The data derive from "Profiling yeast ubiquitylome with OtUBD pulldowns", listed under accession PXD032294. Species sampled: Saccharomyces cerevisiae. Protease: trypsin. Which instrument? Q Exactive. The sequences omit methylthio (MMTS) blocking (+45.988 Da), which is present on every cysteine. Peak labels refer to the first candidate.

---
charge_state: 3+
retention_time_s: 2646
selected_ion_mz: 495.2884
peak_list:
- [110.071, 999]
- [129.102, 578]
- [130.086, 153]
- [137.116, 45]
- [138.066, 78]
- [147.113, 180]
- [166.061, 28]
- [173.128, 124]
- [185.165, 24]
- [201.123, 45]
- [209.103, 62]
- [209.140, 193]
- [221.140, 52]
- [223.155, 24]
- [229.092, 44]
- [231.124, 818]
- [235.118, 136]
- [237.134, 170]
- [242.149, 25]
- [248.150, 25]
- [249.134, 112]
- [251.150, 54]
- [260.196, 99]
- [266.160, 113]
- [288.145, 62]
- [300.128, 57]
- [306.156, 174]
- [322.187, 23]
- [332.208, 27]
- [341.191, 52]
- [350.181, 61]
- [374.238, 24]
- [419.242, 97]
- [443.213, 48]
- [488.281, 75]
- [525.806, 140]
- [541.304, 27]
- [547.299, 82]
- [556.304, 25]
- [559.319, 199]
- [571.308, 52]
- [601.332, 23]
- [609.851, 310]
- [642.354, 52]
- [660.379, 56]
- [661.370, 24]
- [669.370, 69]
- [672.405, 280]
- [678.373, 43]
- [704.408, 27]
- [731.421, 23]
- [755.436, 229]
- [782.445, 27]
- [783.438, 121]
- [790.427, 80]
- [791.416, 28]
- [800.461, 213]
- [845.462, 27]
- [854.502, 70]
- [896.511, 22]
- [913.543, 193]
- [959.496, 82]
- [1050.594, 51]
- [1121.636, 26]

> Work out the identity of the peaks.
y1 +K (147.11); y2 +L (260.20); y3 +N (374.24); y4 +N (488.28); y5 +A (559.32); y6 +L (672.41); y7 +Q (800.46); y8 +L (913.54); y9 +H (1050.59); y9²⁺ (525.81); y10 +A (1121.64); y11²⁺ +P (609.85); y12²⁺ +H (678.37); b2 +KH (266.16); b5 +PAH (571.31); b12²⁺ (669.37); y1-H2O (129.10); y1-NH3 (130.09); y7-NH3 (783.44); y8-NH3 (896.51); y11-NH3²⁺ (601.33); b2-H2O (248.15); b2-NH3 (249.13); b10-NH3²⁺ (547.30); b12-H2O²⁺ (660.38); int AH (209.10); int HL-CO (223.16); int NN (229.09); int HP (235.12); int LQ (242.15); int HL (251.15); int ANN (300.13); int HPA (306.16); int AHL (322.19); int PAHL (419.24); int HPAH (443.21); immonium H (110.07)

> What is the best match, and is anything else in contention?
  KHPAHLQLANNLK (99%)

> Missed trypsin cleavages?
The missed-cleavage count is 1, with no cut after K1.